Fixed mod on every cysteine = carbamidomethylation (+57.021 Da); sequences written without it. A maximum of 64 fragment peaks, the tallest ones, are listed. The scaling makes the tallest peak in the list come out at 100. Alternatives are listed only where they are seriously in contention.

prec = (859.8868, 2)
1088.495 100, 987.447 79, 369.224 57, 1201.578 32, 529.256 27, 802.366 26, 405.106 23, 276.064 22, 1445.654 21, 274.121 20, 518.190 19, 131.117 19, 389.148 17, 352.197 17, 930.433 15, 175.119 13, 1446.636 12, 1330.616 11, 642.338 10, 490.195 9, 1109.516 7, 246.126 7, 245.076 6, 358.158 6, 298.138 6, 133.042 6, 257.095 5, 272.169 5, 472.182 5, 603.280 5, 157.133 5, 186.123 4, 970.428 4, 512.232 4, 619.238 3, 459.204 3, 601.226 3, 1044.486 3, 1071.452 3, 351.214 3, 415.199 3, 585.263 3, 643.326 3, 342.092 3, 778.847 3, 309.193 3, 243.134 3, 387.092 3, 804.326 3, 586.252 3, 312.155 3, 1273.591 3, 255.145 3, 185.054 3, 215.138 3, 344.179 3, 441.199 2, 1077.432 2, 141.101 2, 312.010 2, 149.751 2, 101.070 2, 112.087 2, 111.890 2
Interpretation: LCDELTGQCICPPR (prob. 0.99)
PTMs: only the fixed ones
Monoisotopic mass: 1717.7586 Da
Precursor error: +0.3 ppm
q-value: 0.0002
Measured neutral mass: 1717.759 Da
Assignments:
y1	175.119
y2	272.169
y3	369.224
y4	529.256
y5	642.338
y6	802.366
y7	930.433
y8	987.447
y9	1088.495
y10	1201.578
y11	1330.616
y12	1445.654
b2	274.121
b3	389.148
b4	518.190
b9	1077.432
y2-NH3	255.145
y3-H2O	351.214
y3-NH3	352.197
y4-NH3	512.232
y8-NH3	970.428
a2	246.126
a4	490.195
int(LT)	215.138
int(EL)	243.134
int(DE)	245.076
int(CD)	276.064
int(ELT)	344.179
int(DEL)	358.158
int(CDE)	405.106
int(DELT)	459.204
imm Q	101.070
imm R-NH3	112.087
imm C(cam)	133.042

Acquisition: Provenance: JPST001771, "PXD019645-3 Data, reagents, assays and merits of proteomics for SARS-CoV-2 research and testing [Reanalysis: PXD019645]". The sample: material: cells. Digestion of the proteins employed trypsin. Data were collected on Orbitrap Fusion Lumos.